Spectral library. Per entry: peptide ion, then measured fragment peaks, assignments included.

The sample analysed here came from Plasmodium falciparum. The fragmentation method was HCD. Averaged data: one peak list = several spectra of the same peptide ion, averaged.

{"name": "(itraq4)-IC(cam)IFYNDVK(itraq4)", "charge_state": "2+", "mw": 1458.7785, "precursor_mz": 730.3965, "data": [[110.071,7],[129.102,4],[133.043,7,"immonium C(cam)"],[136.076,16,"immonium Y"],[145.109,46,"intact tag"],[147.113,4],[175.119,5],[228.182,5],[230.198,10,"a1"],[246.128,10,"int(C(cam)I-28)"],[246.194,4],[258.194,17,"b1"],[274.122,10,"int(C(cam)I)"],[283.145,4],[291.216,85,"y1"],[301.200,4],[327.216,7],[389.283,3],[390.230,6,"a2"],[390.284,100,"y2"],[418.225,35,"b2"],[421.191,5,"int(C(cam)IF)"],[440.300,11],[503.316,11,"a3"],[504.263,4],[505.312,12,"y3"],[531.310,30,"b3"],[540.210,4,"int(FYND)"],[602.330,4,"y4-17"],[619.355,16,"y4"],[650.384,7,"a4"],[678.379,18,"b4"],[708.409,4],[782.419,17,"y5"],[841.444,5,"b5"],[929.488,19,"y6"],[1042.566,6,"y7"],[1070.512,6,"b7"],[1202.603,7,"y8"],[1315.687,6]]}
Assignment confidence: very strong

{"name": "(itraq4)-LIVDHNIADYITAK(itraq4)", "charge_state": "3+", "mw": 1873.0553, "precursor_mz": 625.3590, "data": [[110.071,69,"immonium H"],[127.086,8],[129.102,8],[136.075,25,"immonium Y"],[145.108,26,"intact tag"],[246.193,5],[252.108,8,"int(HN)"],[253.092,6,"int(DH)"],[258.192,12,"b1"],[277.151,39,"int(YI)"],[291.214,88,"y1"],[347.721,12],[361.719,51,"b5^2"],[362.251,50,"y2"],[371.276,16,"b2"],[392.262,9],[404.299,19],[404.744,8],[409.735,11,"b6-18^2"],[418.741,89,"b6^2"],[452.772,14],[453.268,7],[454.278,5],[461.286,12],[463.299,85,"y3"],[470.345,14,"b3"],[475.283,15,"b7^2"],[510.802,6,"b8^2"],[559.800,14,"b9-17^2"],[568.314,58,"b9^2"],[576.383,30,"y4"],[579.287,5],[583.371,11],[585.372,100,"b4"],[692.373,6],[694.436,6,"a5"],[722.432,13,"b5"],[739.447,18,"y5"],[854.472,15,"y6"],[925.510,20,"y7"]]}
Assignment confidence: very strong

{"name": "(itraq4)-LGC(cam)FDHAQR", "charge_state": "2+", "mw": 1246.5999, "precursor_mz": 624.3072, "data": [[110.071,7,"immonium H"],[145.109,9,"intact tag"],[163.120,12],[175.119,5,"y1"],[291.215,16],[374.215,5,"y3"],[384.237,6],[404.299,7],[405.259,6],[437.704,5,"b6^2"],[447.251,5,"a3"],[465.793,20],[475.246,4,"b3"],[494.245,4,"y4-17"],[499.311,4],[503.368,4],[511.273,100,"y4"],[516.967,6],[517.297,9],[517.631,19],[517.967,14],[518.306,15],[518.643,9],[537.252,4,"b8^2"],[563.750,5],[578.802,4],[579.306,4],[594.291,5],[615.298,14,"precursor-18^2"],[622.313,5,"b4"],[626.299,9,"y5"],[639.341,4],[642.359,5],[695.904,5],[703.898,4],[737.341,39,"b5"],[773.368,6,"y6"],[874.398,4,"b6"],[990.422,24,"y8"],[1103.503,10]]}
Assignment confidence: very strong

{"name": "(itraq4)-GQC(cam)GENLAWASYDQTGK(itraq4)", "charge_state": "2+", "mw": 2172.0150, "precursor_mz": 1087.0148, "data": [[110.071,14],[136.076,18,"immonium Y"],[145.109,24,"intact tag"],[175.120,17],[291.216,82,"y1"],[302.196,13,"a2"],[330.191,29,"b2"],[348.238,61,"y2"],[357.124,12],[399.213,10],[404.300,21],[449.286,64,"y3"],[456.194,10],[462.225,11,"a3"],[485.322,30],[490.222,21,"b3"],[547.245,13,"b4"],[559.332,13,"y4-18"],[560.318,43,"y4-17"],[577.346,53,"y4"],[616.381,27],[648.292,20,"a5"],[676.285,46,"b5"],[692.374,35,"y5"],[745.305,12],[790.329,100,"b6"],[855.439,20,"y6"],[875.421,27,"a7"],[903.415,82,"b7"],[942.469,63,"y7"],[957.421,16,"b8-17"],[974.453,71,"b8"],[1013.508,53,"y8"],[1022.567,35],[1023.572,37],[1078.503,12,"precursor-17^2"],[1160.522,11],[1199.582,38,"y9"],[1270.627,29,"y10"],[1383.703,10,"y11"]]}
Assignment confidence: very strong

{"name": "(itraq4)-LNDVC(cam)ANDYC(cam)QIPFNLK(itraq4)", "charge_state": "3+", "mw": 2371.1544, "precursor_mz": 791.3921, "data": [[129.066,3],[133.043,4,"immonium C(cam)"],[136.076,10,"immonium Y"],[144.011,3],[145.107,3,"intact tag"],[217.134,9,"int(PF-28)"],[245.128,6,"int(PF)"],[271.086,4],[291.215,19,"y1"],[359.171,5,"int(PFN)"],[402.296,3],[404.300,17,"y2"],[461.145,3,"int(C(cam)AND)"],[485.259,6],[487.264,43,"b3"],[501.315,5,"y3-17"],[516.339,5],[518.342,29,"y3"],[523.739,9],[558.338,3,"a4"],[579.187,3],[584.327,6],[586.332,38,"b4"],[648.386,3,"y4-17"],[655.354,11],[662.327,3],[663.408,3],[665.411,15,"y4"],[675.395,2],[676.376,3],[726.391,3],[744.451,3],[745.439,4,"y5-17"],[746.363,14,"b5"],[760.460,12],[762.464,100,"y5"],[817.399,12,"b6"],[875.547,8,"y6"],[931.442,7,"b7"],[1046.468,14,"b8"]]}
Assignment confidence: very strong